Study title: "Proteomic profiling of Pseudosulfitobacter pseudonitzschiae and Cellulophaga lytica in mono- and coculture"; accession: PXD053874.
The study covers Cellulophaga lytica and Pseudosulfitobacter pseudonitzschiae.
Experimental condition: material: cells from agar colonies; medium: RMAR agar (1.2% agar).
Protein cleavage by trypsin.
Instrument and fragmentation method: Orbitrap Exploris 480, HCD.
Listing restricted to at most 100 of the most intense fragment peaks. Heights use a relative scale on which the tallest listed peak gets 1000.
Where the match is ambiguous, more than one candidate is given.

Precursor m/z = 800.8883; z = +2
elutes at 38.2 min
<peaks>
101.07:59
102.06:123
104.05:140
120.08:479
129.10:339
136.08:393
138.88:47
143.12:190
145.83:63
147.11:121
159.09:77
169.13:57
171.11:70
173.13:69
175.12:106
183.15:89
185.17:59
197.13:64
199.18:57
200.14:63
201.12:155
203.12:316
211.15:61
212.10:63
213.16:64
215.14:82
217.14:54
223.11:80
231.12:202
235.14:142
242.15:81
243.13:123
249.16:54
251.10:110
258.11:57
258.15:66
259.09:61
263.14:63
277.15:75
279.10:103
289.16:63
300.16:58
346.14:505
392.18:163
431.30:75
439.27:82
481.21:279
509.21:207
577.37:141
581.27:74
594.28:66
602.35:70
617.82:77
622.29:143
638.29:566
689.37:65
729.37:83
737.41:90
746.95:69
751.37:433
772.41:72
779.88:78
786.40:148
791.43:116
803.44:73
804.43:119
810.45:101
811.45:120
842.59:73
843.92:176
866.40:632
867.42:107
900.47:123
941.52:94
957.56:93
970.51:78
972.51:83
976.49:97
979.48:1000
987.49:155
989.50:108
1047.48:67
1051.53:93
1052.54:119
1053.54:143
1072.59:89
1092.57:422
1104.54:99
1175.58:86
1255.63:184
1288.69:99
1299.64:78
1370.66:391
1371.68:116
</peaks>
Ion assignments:
| m/z | ion |
|---|---|
| 175.12 | y(1)+ +R |
| 289.16 | y(3)+ +GG |
| 581.27 | y(5)+ +YE |
| 638.29 | y(6)+ +G |
| 751.37 | y(7)+ +I |
| 866.40 | y(8)+ +D |
| 979.48 | y(9)+ +I |
| 1092.57 | y(10)+ +I |
| 1255.63 | y(11)+ +Y |
| 1370.66 | y(12)+ +D |
| 231.12 | b(2)+ +MV |
| 346.14 | b(3)+ +D |
| 509.21 | b(4)+ +Y |
| 622.29 | b(5)+ +I |
| 203.12 | a(2)+ |
| 481.21 | a(4)+ |
| 143.12 | int. IG-CO |
| 171.11 | int. IG |
| 249.16 | int. YI-CO |
| 251.10 | int. DY-CO |
| 277.15 | int. YI |
| 279.10 | int. DY |
| 392.18 | int. DYI |
| 102.06 | imm(E) |
| 104.05 | imm(M) |
| 136.08 | imm(Y) |
Interpretation: MVDYIIDIGYEGGR - 0.99
Modifications: none | Elemental formula: C71H109N17O23S | Calculated mass: 1599.7603 Da | Intensity explained: 51% | Organism: Cellulophaga lytica | Neutral mass: 1599.762 Da | Order taken from the database: M1-V2, Y10-E11